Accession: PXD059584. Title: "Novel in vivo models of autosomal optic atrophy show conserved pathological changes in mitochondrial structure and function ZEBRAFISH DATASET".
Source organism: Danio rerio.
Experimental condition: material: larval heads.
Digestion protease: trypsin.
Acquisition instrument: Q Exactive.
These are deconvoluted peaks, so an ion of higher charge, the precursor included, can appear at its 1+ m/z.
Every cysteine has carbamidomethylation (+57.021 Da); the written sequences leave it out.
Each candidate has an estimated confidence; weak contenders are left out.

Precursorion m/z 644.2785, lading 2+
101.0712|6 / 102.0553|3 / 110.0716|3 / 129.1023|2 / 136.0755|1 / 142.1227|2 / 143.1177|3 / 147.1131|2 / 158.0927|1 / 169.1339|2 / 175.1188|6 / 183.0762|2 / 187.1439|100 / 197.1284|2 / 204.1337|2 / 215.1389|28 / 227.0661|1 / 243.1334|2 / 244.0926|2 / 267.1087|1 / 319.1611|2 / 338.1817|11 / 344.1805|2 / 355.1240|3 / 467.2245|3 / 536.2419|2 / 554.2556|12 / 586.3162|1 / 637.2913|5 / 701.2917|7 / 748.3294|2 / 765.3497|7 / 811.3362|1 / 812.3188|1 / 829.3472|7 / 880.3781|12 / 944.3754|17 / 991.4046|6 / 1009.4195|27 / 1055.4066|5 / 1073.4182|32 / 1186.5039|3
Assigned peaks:
mz,ion
175.12,y1
338.18,y2
467.22,y3
554.26,y4
701.29,y5
829.35,y6
944.38,y7
1073.42,y8
1186.50,y9
215.14,b2
344.18,b3
158.09,y1-NH3
536.24,y4-H2O
637.29,y5-CH4SO
765.35,y6-CH4SO
811.34,y6-H2O
812.32,y6-NH3
880.38,y7-CH4SO
1009.42,y8-CH4SO
1055.41,y8-H2O
197.13,b2-H2O
187.14,a2
243.13,internal LE
244.09,internal DQ
101.07,imm. Q
102.06,imm. E
136.08,imm. Y
Suggested sequence: TLEDQM[Oxidation]SEYR (99%)
Chemical formula: C52H82N14O22S | Neutral mass: 1286.542 Da | Residues whose order the peaks leave open: none